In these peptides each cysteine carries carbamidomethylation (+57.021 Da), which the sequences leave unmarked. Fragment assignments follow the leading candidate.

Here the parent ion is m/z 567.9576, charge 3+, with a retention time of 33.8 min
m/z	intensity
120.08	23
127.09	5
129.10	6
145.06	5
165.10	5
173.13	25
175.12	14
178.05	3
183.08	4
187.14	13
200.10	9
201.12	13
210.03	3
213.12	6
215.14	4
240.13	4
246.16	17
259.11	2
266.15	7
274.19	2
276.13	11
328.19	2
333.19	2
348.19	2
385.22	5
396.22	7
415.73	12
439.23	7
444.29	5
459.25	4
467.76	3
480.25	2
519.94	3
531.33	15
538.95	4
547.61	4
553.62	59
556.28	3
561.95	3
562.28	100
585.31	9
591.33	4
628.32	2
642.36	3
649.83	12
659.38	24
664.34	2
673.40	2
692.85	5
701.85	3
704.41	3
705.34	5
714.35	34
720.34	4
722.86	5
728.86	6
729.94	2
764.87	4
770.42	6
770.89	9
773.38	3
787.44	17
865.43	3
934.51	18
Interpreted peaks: 175.12 [y1+] | 246.16 [y2+] | 266.15 [y4++] | 415.73 [y7++] | 480.25 [y8++] | 439.23 [y11+++] | 722.86 [y12++] | 519.94 [y13+++] | 145.06 [b1+] | 664.34 [b11++] | 728.86 [b12++] | 714.35 [y6-NH3+] | 585.31 [y10-NH3++] | 649.83 [y11-NH3++] | 770.89 [y13-NH3++] | 240.13 [b2-H2O+] | 720.34 [b12-NH3++] | 561.95 [parent-H2O+++] | 562.28 [parent-NH3+++] | 385.22 [internal REV]
Interpretation: [Carbamyl]-TIEEAREVAEREAR (90%)
Modified residues: carbamylation on the N-terminus
Elemental formula: C68H116N24O27
Matched intensity: 43%
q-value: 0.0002
Measured neutral mass: 1700.851 Da
Residues the ladder does not order: E4-R6, V8-E10

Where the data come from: The sample originates from Candidatus Nitrospira inopinata. Cleaved with trypsin. The measurements used Q Exactive HF as the mass spectrometer and HCD for fragmentation.